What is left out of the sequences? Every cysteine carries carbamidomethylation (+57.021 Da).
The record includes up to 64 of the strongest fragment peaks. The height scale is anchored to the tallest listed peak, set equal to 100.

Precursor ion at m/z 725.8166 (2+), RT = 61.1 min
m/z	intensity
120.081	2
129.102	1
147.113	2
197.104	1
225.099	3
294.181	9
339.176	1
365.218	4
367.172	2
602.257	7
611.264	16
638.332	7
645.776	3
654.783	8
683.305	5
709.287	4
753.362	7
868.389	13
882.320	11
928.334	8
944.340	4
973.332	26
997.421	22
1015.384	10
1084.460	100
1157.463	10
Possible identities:
1) [Carbamyl]-VSHSEDDCLAFK, good, 85%
PTMs: carbamylation on the N-terminus
Chemical formula: C60H91N17O23S
Precursor mass error: -0.5 ppm
Cleavages seen: 11 of 11
Protein match: Complement C3 (C3, P01024)
Protein positions: 1451-1462
Organism: Homo sapiens
Residues the ladder does not order: none
Peak labels:
120.081	2	immonium F
129.102	1	y1-H2O
147.113	2	y1
197.104	1	int(SH-CO)
225.099	3	int(SH)
294.181	9	y2
339.176	1	a3
365.218	4	y3
367.172	2	b3
602.257	7	y10-H2O++
611.264	16	y10++
638.332	7	y5
645.776	3	y11-H2O++
654.783	8	y11++
683.305	5	unassigned
709.287	4	unassigned
753.362	7	y6
868.389	13	y7
882.320	11	unassigned
928.334	8	unassigned
944.340	4	unassigned
973.332	26	b8
997.421	22	y8
1015.384	10	unassigned
1084.460	100	y9
1157.463	10	b10

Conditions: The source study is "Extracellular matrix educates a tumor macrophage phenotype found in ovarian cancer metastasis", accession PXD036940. Sample: Homo sapiens. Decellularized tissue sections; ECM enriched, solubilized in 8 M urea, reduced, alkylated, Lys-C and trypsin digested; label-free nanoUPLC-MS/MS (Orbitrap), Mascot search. Experimental condition: clinical group: ovarian cancer metastasis; extract: ECM enrichment, urea solubilization, trypsin digest. Proteins were subjected to digestion with trypsin. Which instrument? Q Exactive.